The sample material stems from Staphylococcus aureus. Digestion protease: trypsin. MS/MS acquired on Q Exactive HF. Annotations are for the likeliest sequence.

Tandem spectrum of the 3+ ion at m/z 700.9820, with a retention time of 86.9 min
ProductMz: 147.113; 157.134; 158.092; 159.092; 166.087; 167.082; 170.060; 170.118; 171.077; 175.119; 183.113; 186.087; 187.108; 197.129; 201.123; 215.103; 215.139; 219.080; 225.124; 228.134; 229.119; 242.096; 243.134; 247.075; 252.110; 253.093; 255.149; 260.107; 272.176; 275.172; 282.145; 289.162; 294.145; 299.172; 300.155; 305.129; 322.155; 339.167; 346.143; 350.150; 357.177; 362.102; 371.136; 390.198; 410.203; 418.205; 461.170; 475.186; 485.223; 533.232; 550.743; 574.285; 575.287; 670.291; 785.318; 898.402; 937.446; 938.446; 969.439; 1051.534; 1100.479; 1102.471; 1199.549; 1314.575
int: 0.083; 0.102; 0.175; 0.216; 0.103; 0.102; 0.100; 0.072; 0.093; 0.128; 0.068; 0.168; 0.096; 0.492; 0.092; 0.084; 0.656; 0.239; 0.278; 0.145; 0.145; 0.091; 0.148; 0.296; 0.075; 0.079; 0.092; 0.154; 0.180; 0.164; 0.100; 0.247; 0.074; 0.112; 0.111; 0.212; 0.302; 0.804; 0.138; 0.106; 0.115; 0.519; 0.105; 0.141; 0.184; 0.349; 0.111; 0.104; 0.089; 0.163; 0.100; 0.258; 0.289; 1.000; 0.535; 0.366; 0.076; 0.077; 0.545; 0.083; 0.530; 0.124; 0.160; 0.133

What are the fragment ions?
175.119: y1 | 289.162: y2 | 418.205: y3 | 533.232: y4 | 670.291: y5 | 785.318: y6 | 898.402: y7 | 969.439: y8 | 485.223: y8^2+ | 1100.479: y9 | 550.743: y9^2+ | 1199.549: y10 | 1314.575: y11 | 243.134: b2 | 357.177: b3 | 158.092: y1-NH3 | 225.124: b2-H2O | 339.167: b3-H2O | 410.203: b4-H2O | 215.139: a2 | 186.087: int. NA | 187.108: int. DV-CO | 201.123: int. LD-CO | 215.103: int. DV | 219.080: int. DM-CO | 228.134: int. LN | 229.119: int. LD | 247.075: int. DM | 253.093: int. DH | 299.172: int. LNA | 300.155: int. ALD | 346.143: int. MDV | 362.102: int. DMD | 461.170: int. DMDV | 475.186: int. LDMD

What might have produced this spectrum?
ELNALDMDVMAIDHDENR
Match confidence: 0.99

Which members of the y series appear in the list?
y1, y2, y3, y4, y5, y6, y7, y8, y9, y10 and y11.

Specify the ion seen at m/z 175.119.
m/z: 175.119 | Ion: y1 | Description: the last residue (R), charge 1+